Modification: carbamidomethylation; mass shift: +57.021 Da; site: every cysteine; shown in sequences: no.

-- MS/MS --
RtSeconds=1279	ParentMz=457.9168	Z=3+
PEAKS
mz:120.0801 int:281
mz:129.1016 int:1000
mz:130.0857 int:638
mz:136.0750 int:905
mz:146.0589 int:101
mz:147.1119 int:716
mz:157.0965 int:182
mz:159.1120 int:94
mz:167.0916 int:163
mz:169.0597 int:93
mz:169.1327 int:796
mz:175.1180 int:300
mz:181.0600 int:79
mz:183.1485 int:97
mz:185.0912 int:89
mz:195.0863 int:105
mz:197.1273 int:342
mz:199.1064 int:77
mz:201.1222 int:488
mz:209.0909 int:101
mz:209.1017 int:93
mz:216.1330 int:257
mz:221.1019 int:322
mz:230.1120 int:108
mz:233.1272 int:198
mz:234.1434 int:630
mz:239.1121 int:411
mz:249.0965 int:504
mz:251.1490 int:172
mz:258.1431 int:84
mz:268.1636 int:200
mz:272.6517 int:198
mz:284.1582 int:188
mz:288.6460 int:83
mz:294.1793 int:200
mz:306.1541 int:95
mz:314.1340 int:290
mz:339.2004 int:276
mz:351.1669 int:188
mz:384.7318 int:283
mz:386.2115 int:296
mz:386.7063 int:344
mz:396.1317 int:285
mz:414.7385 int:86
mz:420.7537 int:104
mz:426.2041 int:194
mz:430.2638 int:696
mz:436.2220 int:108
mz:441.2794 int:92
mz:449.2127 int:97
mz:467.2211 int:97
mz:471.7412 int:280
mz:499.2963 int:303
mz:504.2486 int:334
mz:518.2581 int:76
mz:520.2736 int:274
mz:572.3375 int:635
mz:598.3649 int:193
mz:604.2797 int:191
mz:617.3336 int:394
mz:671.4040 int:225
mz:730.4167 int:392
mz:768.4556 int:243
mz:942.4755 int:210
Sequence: N(deam)LHTHPVAAPVSK
Confidence: probable
Also possible: none
Modifications: deamidation on N1
Theoretical neutral mass: 1370.7306 Da
From protein: Dolichyl-phosphate-mannose--protein mannosyltransferase 2 (PMT2, P31382)
Location: 426-438
Explained peaks:
* 129.1016 = y(1)-H2O+
* 130.0857 = y(1)-NH3+
* 147.1119 = y(1)+
* 201.1222 = a(2)+
* 216.1330 = y(2)-H2O+
* 234.1434 = y(2)+
* 268.1636 = int PVA
* 284.1582 = int PVS
* 339.2004 = int PVAA
* 351.1669 = b(6)++
* 384.7318 = y(8)++
* 430.2638 = y(4)+
* 436.2220 = b(8)++
* 449.2127 = b(4)-H2O+
* 467.2211 = b(4)+
* 471.7412 = b(9)++
* 572.3375 = y(6)+
* 604.2797 = b(5)+
* 671.4040 = y(7)+
* 768.4556 = y(8)+
* 942.4755 = b(9)+

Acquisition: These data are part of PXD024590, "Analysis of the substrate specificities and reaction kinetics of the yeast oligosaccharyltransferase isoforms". organism=Saccharomyces cerevisiae. The sample: strain: BY4742 derivative; material: purified oligosaccharyltransferase complex; genotype: OST3 complex only (ost6 deletion, OST3 overexpression, OST4-1D4 tag); extract: tryptic peptides, EndoH deglycosylated. Protein digestion was performed with trypsin. Mass spectrometer Q Exactive, fragmentation HCD.